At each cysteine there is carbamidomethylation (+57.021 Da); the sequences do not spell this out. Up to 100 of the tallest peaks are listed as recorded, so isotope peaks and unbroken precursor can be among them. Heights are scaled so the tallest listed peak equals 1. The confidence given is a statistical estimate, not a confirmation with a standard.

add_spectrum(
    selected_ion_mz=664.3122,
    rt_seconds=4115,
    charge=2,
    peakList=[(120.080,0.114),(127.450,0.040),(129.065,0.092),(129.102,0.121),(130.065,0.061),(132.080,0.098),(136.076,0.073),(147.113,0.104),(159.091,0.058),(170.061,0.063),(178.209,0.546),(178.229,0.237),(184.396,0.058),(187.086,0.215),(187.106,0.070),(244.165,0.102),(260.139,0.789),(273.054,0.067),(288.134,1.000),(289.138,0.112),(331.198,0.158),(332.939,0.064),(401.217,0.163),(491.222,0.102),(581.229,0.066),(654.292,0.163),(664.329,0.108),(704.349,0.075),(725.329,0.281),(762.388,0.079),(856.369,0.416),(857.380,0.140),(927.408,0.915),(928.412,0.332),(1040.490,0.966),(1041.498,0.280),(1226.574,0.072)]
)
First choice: TWIAMAYCSPK (prob. 0.99)
Molecular formula: C60H90N14O16S2 | Theoretical neutral mass: 1326.6101 Da | Mass error: -0.2 ppm | Backbone bonds with an ion: 9 of 10 | Residues the ladder does not order: Y7-C8
Annotation: 129.10: y1-18 | 136.08: immonium Y | 147.11: y1 | 159.09: immonium W | 244.17: y2 | 260.14: a2 | 288.13: b2 | 289.14: b2+i | 331.20: y3 | 401.22: b3 | 654.29: y5 | 725.33: y6 | 856.37: y7 | 857.38: y7+i | 927.41: y8 | 928.41: y8+i | 1040.49: y9 | 1041.50: y9+i | 1226.57: y10

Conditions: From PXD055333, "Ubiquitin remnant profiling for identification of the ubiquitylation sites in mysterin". The sample analysed here came from Homo sapiens. Experimental condition: strain: HEK293T; material: cells; genotype: mysterin wild type overexpression; extract: K-ε-GG ubiquitin remnant peptide enrichment. The proteins were cleaved with trypsin. Instrument = Orbitrap Fusion Lumos; fragmentation = HCD.